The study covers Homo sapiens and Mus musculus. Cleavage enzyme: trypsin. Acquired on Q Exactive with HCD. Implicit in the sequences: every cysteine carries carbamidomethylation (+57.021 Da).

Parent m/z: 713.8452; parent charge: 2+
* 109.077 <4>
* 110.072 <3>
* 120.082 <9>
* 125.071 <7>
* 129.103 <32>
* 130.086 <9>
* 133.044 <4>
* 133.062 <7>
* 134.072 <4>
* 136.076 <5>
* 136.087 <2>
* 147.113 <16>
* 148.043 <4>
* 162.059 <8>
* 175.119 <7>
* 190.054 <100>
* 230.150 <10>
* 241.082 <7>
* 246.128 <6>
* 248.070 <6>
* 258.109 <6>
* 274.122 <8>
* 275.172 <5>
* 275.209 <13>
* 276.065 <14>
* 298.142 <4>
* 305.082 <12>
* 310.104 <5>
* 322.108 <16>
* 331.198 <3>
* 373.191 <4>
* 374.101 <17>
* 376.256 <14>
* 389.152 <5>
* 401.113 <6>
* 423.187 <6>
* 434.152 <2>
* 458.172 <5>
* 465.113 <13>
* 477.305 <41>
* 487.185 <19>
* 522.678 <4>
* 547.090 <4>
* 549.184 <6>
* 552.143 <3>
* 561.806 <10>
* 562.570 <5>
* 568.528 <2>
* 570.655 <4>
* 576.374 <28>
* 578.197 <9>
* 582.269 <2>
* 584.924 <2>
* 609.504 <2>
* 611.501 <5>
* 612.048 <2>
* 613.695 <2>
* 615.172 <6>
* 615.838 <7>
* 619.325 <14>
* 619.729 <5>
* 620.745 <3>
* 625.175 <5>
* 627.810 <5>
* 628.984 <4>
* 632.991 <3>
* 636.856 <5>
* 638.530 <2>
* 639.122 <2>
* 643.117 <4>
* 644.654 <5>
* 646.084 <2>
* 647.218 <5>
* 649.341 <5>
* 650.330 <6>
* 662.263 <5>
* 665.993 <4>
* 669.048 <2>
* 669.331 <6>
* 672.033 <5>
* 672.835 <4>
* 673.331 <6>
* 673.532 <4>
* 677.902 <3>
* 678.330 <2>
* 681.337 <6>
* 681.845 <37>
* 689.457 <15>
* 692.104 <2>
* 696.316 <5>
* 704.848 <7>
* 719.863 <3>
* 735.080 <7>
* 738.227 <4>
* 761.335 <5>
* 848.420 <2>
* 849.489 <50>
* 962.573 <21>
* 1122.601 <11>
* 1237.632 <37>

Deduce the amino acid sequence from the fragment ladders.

The precursor's neutral mass is 1425.676 Da, given m/z 713.8452 and charge 2+.

The y-ion series, read from the C-terminus, with a start of 19.018 (water plus a proton):
y1 147.113: +128.095 = K
y2 275.209: +128.096 = K
y3 376.256: +101.047 = T
y4 477.305: +101.049 = T
y5 576.374: +99.069 = V
y6 689.457: +113.083 = L/I
y7 849.489: +160.032 = C(+57.02)
y8 962.573: +113.084 = L/I
y9 1122.601: +160.028 = C(+57.02)
y10 1237.632: +115.031 = D
Gap from the last y ion to MH+: 189.05 = M(+15.99) with the terminal +42.01

The b ions, taken from the N-terminus, build up from a proton (1.007):
b1 190.054: +189.047 = M(+15.99) with the terminal +42.01
b2 305.082: +115.028 = D
b3 465.113: +160.031 = C(+57.02)
b4 578.197: +113.084 = L/I
b5 738.227: +160.030 = C(+57.02)

matched_peptide = [+42.0106]-M[+15.9949]DCLCIVTTKK; calculated_mass = 1425.667 Da. The masses do not tell L from I, so that choice is not read from the ladders.

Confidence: firm, 99%
Assigned peaks: 129.103 y1-H2O; 130.086 y1-NH3; 133.044 imm. C(cam); 147.113 y1; 162.059 a1; 190.054 b1; 230.150 internal TK; 241.082 b2-CH4SO; 246.128 internal CL-CO; 248.070 internal DC-CO; 274.122 internal CL; 275.209 y2; 276.065 internal DC; 305.082 b2; 331.198 internal TTK; 373.191 internal CIV; 376.256 y3; 389.152 internal DCL; 401.113 b3-CH4SO; 434.152 internal CLC; 465.113 b3; 477.305 y4; 549.184 internal DCLC; 561.806 y9^2; 576.374 y5; 578.197 b4; 619.325 y10^2; 681.845 parent-CH4SO^2; 689.457 y6; 738.227 b5; 849.489 y7; 962.573 y8; 1122.601 y9; 1237.632 y10